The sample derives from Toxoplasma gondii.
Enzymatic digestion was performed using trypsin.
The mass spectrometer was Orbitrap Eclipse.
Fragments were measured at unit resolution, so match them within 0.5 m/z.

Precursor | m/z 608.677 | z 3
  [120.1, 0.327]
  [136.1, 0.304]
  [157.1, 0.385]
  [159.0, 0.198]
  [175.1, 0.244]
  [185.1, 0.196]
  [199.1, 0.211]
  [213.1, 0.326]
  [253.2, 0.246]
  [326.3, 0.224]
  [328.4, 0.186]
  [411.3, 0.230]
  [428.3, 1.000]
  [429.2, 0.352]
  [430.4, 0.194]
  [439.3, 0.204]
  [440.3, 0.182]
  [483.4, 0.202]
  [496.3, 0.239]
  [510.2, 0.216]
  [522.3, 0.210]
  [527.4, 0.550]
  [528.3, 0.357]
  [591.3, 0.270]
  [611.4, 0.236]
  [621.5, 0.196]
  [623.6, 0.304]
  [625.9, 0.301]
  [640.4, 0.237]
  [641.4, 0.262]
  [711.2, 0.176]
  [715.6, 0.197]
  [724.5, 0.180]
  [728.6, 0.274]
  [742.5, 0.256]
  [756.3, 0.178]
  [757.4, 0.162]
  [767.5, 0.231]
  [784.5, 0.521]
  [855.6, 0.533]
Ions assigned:
527.4 y5+
784.5 y8+
855.6 y9+
641.4 b6+
742.5 b7+
767.5 y8-NH3+
483.4 y10-H2O++
185.1 b2-H2O+
724.5 b7-H2O+
175.1 a2+
428.3 y4+ or y9++
640.4 y6+ or b13-H2O++
Best hit: SDPDLLTVQAGSLVPLAK [high, 90%]
Modifications: none | Theoretical neutral mass: 1823.0040 Da | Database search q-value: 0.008 | Protein's organism: Toxoplasma gondii | Order not fixed by the main ion series: S1-L6, V8-Q9, G11-L13, V14-K18